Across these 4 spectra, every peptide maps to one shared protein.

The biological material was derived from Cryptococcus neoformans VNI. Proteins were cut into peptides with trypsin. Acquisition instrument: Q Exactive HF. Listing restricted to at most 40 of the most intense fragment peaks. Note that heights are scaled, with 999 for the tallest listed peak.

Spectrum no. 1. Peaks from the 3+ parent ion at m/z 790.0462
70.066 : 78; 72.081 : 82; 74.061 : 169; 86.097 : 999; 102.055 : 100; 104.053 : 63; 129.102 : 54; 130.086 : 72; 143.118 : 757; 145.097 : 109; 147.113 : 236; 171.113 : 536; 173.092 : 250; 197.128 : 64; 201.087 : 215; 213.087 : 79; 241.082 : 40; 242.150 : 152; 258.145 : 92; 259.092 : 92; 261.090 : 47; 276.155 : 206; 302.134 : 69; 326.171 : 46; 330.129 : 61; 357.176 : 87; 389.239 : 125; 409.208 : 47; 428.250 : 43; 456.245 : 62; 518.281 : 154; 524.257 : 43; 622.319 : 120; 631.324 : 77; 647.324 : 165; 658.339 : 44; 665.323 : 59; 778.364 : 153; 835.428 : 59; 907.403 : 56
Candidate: GLADVEHLPDLTAEEMEEIEK
Confidence: 0.99
Alternative assignments: none close
Annotated peaks:
mz,ion
147.113,y1
74.061,y1 2+
276.155,y2
389.239,y3
518.281,y4
647.324,y5
778.364,y6
907.403,y7
171.113,b2
242.150,b3
357.176,b4
456.245,b5
835.428,b8
524.257,b10 2+
631.324,b12 2+
129.102,y1-H2O
130.086,y1-NH3
258.145,y2-H2O
622.319,b12-H2O 2+
143.118,a2
428.250,a5
145.097,internal-TA-CO
173.092,internal-TA
201.087,internal-AE
213.087,internal-PD
241.082,internal-EE-H2O
259.092,internal-EE
261.090,internal-EM
302.134,internal-TAE
326.171,internal-LPD
330.129,internal-AEE
70.066,immonium P
72.081,immonium V
86.097,immonium L/I
102.055,immonium E
104.053,immonium M

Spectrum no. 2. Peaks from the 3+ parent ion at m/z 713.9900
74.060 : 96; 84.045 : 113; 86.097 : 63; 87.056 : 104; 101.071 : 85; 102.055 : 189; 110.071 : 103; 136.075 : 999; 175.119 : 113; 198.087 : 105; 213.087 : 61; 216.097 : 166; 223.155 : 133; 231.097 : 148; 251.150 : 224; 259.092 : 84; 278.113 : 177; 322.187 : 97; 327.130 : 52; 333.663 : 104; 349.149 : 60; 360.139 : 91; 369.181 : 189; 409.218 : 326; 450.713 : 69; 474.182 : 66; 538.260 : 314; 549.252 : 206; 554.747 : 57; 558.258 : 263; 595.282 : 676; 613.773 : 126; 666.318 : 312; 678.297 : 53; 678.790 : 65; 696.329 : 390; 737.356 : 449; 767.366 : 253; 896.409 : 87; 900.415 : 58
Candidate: HIDTAQAYNTEEATGESFR
Confidence: 0.99
Alternative assignments: none close
Annotated peaks:
mz,ion
175.119,y1
322.187,y2
409.218,y3
595.282,y5
696.329,y6
767.366,y7
896.409,y8
251.150,b2
538.260,b5
666.318,b6
333.663,b6 2+
737.356,b7
369.181,b7 2+
900.415,b8
450.713,b8 2+
558.258,b10 2+
554.747,y10-H2O 2+
549.252,b10-H2O 2+
613.773,b11-H2O 2+
678.297,b12-H2O 2+
678.790,b12-NH3 2+
223.155,a2
198.087,internal-NT-H2O
213.087,internal-TE-H2O
216.097,internal-NT
231.097,internal-TE
259.092,internal-EE
278.113,internal-YN
349.149,internal-AYN
360.139,internal-TEE
474.182,internal-NTEE
74.060,immonium T
84.045,immonium E-H2O
86.097,immonium L/I
87.056,immonium N
101.071,immonium Q
102.055,immonium E
110.071,immonium H
136.075,immonium Y

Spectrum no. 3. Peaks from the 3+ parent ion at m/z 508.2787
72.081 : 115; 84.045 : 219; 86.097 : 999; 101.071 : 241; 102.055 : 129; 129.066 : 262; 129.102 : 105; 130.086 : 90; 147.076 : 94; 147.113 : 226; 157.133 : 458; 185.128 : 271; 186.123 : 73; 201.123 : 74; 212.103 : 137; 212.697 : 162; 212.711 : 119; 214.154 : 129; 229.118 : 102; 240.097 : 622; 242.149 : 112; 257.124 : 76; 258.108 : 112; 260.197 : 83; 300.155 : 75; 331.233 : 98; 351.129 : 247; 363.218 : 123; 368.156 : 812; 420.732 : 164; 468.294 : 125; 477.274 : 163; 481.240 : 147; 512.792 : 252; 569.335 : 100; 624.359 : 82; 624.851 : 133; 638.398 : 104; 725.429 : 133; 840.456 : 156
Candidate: EQQLAIDSGIHALK
Confidence: 0.99
Alternative assignments: none close
Annotated peaks:
mz,ion
147.113,y1
260.197,y2
331.233,y3
468.294,y4
638.398,y6
725.429,y7
363.218,y7 2+
840.456,y8
420.732,y8 2+
477.274,y9 2+
512.792,y10 2+
569.335,y11 2+
258.108,b2
129.102,y1-H2O
130.086,y1-NH3
624.359,y12-H2O 2+
624.851,y12-NH3 2+
240.097,b2-H2O
368.156,b3-H2O
481.240,b4-H2O
102.055,a1
157.133,internal-LA-CO
185.128,internal-LA
201.123,internal-ID-CO
214.154,internal-QL-CO
229.118,internal-ID
242.149,internal-QL
257.124,internal-QQ
300.155,internal-AID
84.045,immonium E-H2O
86.097,immonium L/I
101.071,immonium Q

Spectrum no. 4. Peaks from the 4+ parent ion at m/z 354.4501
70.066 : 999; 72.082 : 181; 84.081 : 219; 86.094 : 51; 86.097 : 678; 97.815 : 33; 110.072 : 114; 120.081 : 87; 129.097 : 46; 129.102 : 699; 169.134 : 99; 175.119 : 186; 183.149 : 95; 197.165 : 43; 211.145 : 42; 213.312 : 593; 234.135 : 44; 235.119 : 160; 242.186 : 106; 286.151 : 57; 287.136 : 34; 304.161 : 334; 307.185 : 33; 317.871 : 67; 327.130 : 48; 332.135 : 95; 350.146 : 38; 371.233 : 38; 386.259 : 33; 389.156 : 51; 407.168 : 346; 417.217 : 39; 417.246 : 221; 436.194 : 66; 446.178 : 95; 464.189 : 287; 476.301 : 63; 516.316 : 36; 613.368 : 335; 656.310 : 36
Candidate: HPDGGPLKPVLER
Confidence: 0.99
Alternative assignments: none close
Annotated peaks:
mz,ion
175.119,y1
304.161,y2
417.246,y3
516.316,y4
613.368,y5
307.185,y5 2+
371.233,y6 2+
476.301,y8 2+
317.871,y8 3+
235.119,b2
350.146,b3
407.168,b4
464.189,b5
286.151,y2-H2O
287.136,y2-NH3
332.135,b3-H2O
389.156,b4-H2O
446.178,b5-H2O
656.310,b7-H2O
436.194,a5
183.149,internal-PL-CO
211.145,internal-PL
242.186,internal-LK
327.130,internal-PDGG
70.066,immonium P
72.082,immonium V
84.081,immonium K-NH3
86.097,immonium L/I
110.072,immonium H

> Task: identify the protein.
Aldose reductase (CNAG_02722, J9VHS0).

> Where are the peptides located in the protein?
EQQLAIDSGIHALK (28-41), HIDTAQAYNTEEATGESFR (46-64), HPDGGPLKPVLER (204-216), GLADVEHLPDLTAEEMEEIEK (258-278).

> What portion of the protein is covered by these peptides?
Covered: 67 of 313 residues = 21%.